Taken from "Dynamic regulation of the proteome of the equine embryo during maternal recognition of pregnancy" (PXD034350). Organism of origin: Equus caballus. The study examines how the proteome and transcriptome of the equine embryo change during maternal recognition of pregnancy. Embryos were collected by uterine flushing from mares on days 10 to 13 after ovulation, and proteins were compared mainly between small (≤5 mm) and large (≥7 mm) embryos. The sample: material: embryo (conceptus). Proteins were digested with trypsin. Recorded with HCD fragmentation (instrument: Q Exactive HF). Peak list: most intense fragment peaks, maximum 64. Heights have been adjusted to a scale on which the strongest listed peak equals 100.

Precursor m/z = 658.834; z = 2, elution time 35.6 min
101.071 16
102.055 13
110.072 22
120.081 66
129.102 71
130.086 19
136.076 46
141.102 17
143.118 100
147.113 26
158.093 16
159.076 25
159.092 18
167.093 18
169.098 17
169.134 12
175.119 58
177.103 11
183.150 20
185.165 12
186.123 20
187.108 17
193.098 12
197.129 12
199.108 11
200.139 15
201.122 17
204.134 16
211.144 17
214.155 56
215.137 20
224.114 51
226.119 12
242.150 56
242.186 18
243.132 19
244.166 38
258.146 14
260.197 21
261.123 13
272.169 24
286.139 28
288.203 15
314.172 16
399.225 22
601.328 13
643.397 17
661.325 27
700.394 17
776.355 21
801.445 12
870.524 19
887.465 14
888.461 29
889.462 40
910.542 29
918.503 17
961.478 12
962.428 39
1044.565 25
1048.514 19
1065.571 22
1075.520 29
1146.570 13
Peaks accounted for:
ion	m/z
y1	175.119
y6	661.325
y7	776.355
y8	962.428
y9	1075.520
b2	242.150
y1-NH3	158.093
a2	214.155
imm. Q	101.071
imm. E	102.055
imm. W	159.092
Putative IDs:
- LQIWDTAGQER (80%)
- none of these (20%)
Measured neutral mass: 1315.653 Da